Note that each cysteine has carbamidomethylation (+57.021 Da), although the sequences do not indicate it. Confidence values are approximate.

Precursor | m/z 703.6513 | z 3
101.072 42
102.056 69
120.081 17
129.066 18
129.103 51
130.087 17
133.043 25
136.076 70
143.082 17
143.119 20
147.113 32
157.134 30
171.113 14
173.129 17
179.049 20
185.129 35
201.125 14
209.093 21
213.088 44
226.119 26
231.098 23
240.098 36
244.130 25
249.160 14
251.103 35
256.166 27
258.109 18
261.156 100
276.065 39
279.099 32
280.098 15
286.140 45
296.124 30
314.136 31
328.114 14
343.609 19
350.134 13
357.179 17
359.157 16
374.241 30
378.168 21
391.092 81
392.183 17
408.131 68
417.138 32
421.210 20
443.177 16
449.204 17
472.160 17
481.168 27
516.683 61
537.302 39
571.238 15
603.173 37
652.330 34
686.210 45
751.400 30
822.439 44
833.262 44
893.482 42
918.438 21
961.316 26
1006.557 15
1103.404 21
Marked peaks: Q immonium 101.07, E immonium 102.06, y1-H2O 129.10, y1-NH3 130.09, a1 133.04, Y immonium 136.08, int. AA 143.08, int. AV-CO 143.12, y1 147.11, int. AL-CO 157.13, int. AV 171.11, int. AL 185.13, int. DP 213.09, int. TE 231.10, int. EQ-H2O 240.10, y2-NH3 244.13, int. DY-CO 251.10, int. AAL 256.17, int. EQ 258.11, y2 261.16, b2 276.07, int. DY 279.10, int. AVD 286.14, int. PDT-H2O 296.12, int. PDT 314.14, int. DDP 328.11, int. AAVD 357.18, int. TEQ 359.16, y3 374.24, int. VDY 378.17, b3 391.09, int. DYI 392.18, int. PDTE 443.18, int. AVDY 449.20, y4 537.30, int. PDTEQ 571.24, b5 603.17, y5 652.33, b6-H2O 686.21, y6 751.40, y7 822.44, b7 833.26, y8 893.48, b8 961.32, y9 1006.56, b10 1103.40
Candidate: CDDPDTEQAALAAVDYINK
Reliability: 99%
PTMs: only the fixed ones
Error: -2.2 ppm
Bond coverage: 14 of 18
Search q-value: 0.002
From protein: Alpha-2-HS-glycoprotein (AHSG, P12763)
Precursor neutral mass: 2107.932 Da
Residues the ladder does not order: C1-D2, P4-D5, T6-E7

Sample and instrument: The biological material was derived from Homo sapiens. Proteolysis: trypsin. Instrument: Q Exactive; fragmentation: HCD.